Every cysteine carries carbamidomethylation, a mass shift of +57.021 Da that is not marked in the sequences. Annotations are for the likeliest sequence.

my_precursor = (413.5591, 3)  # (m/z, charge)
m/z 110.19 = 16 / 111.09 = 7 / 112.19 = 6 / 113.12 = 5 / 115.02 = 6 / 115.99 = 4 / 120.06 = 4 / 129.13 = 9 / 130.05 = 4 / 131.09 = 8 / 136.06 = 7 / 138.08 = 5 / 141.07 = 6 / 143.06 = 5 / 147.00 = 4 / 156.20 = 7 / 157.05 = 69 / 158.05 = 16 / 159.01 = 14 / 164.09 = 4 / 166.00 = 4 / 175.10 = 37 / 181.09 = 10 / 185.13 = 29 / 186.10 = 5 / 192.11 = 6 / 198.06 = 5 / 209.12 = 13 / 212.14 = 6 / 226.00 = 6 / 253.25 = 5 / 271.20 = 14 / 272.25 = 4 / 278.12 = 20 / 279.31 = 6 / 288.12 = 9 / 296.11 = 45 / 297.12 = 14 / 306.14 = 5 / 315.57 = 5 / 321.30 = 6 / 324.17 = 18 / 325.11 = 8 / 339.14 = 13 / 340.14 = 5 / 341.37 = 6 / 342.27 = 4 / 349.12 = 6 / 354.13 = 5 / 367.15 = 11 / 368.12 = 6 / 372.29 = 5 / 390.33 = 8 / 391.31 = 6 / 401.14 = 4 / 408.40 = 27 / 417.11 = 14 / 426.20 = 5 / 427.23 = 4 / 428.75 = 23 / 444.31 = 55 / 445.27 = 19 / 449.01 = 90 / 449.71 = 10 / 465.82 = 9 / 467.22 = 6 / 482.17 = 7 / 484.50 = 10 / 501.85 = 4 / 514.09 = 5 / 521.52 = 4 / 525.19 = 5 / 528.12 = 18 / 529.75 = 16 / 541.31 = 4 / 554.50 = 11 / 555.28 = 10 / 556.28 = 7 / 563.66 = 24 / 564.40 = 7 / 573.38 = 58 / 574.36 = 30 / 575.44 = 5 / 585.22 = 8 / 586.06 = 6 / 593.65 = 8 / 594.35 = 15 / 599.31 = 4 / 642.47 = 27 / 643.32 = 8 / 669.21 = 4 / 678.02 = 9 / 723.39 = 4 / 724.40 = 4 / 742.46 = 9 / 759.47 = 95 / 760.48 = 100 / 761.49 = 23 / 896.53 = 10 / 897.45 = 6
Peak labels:
m/z 175.10: y1
m/z 288.12: y2
m/z 444.31: y4
m/z 573.38: y5
m/z 759.47: y6
m/z 896.53: y7
m/z 449.01: y7++
m/z 484.50: y8++
m/z 528.12: y9++
m/z 563.66: y10++
m/z 185.13: b2
m/z 271.20: y2-NH3
m/z 157.05: a2 or y1-H2O
m/z 110.19: imm. H
m/z 445.27: y4 13C
m/z 897.45: y7 13C
Peptide candidates:
  LASAHWEGVLR	0.99
Modifications: none
Monoisotopic mass: 1237.6568 Da
Bonds covered: 9 of 10
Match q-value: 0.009
Precursor neutral mass: 1237.655 Da

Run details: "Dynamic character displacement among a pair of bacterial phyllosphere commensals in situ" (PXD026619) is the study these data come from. Species in the dataset: Rhizobium sp. Leaf68 and Sphingomonas sp. Leaf257. The enzyme used for digestion was trypsin. Acquisition details: instrument Orbitrap Fusion, fragmentation HCD. The fragment scans are low resolution (about ±0.5 m/z).